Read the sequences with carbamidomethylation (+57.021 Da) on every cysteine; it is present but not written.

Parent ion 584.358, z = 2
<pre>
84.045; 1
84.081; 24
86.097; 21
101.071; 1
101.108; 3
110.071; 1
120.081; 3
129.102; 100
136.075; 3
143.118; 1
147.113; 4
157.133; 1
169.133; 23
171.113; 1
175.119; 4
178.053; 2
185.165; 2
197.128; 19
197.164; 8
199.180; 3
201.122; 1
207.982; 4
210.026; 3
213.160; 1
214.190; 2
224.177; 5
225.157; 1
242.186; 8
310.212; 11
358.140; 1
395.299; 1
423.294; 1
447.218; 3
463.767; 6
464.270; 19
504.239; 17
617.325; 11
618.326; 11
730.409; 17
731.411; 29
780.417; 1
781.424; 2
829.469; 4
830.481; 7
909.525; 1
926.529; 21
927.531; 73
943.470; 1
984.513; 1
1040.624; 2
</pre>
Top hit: KIPVLIGGGGEK (prob. 0.99)
Modified residues: none | Elemental formula: C53H94N14O15 | Observed mass: 1166.701 Da
Assignments: 84.045 -> immonium E-18; 84.081 -> immonium K-17; 86.097 -> immonium L/I; 101.108 -> a1; 129.102 -> y1-18; 147.113 -> y1; 214.190 -> a2; 224.177 -> b2-18; 225.157 -> b2-17; 242.186 -> b2; 310.212 -> int. IPV; 423.294 -> int. IPVL; 447.218 -> y5; 463.767 -> y10(2+); 504.239 -> y6; 617.325 -> y7; 730.409 -> y8; 829.469 -> y9; 926.529 -> y10

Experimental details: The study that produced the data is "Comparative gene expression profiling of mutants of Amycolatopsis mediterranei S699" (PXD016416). This one is from Amycolatopsis mediterranei S699. Proteome profiling compares wild type Amycolatopsis mediterranei S699 with the mutant DCO#34, which produces 24-desmethylrifamycin B, at 42 h and 96 h of growth to study how rifamycin and its analog are made. A strain that does not produce the analog serves as negative control. Experimental condition: material: cells. Proteolysis: trypsin. Recorded on Q Exactive.